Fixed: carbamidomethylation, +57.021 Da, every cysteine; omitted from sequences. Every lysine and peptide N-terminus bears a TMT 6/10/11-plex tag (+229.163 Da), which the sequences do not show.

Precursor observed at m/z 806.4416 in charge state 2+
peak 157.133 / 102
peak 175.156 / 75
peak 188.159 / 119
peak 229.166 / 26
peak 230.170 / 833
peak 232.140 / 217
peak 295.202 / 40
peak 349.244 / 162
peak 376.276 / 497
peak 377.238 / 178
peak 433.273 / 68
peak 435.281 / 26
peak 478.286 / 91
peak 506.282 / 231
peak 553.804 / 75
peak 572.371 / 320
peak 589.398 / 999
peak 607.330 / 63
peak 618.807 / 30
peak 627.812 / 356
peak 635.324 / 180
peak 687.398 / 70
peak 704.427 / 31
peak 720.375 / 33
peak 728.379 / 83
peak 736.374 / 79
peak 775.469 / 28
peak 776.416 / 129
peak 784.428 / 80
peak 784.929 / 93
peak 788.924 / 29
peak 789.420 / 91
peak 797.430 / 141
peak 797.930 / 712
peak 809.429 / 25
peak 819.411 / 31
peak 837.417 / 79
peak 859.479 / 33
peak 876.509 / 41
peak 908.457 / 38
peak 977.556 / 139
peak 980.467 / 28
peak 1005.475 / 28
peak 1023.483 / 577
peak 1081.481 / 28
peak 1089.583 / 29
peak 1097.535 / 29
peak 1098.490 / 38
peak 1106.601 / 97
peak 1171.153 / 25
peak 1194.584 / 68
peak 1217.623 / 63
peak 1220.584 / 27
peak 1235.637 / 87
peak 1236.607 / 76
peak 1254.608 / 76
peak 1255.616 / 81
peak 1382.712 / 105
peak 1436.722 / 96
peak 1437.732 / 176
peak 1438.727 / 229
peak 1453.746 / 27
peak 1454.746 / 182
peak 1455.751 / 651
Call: FEETTADGRK (prob. 99%)
Mods: only the fixed ones; Intensity explained: 64%; Bond coverage: 8 of 9; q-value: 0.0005; Organism: Homo sapiens; Measured neutral mass: 1610.869 Da
Ion assignments: 230.170 is whole tag; 349.244 is a1; 376.276 is y1; 377.238 is b1; 478.286 is a2; 506.282 is b2; 553.804 is y8^2; 572.371 is y3-17; 589.398 is y3; 607.330 is a3; 618.807 is b9^2; 635.324 is b3; 687.398 is y4-17; 704.427 is y4; 736.374 is b4; 775.469 is y5; 797.430 is parent-18^2; 797.930 is parent-17^2; 809.429 is a5; 819.411 is b5-18; 837.417 is b5; 859.479 is y6-17; 876.509 is y6; 908.457 is b6; 977.556 is y7; 1005.475 is b7-18; 1023.483 is b7; 1089.583 is y8-17; 1106.601 is y8; 1217.623 is y9-18; 1235.637 is y9; 1236.607 is b9

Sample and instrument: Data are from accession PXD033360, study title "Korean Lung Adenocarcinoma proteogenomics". Sample species: Homo sapiens. The sample was digested using trypsin. MS2 spectra: HCD, acquired on Q Exactive.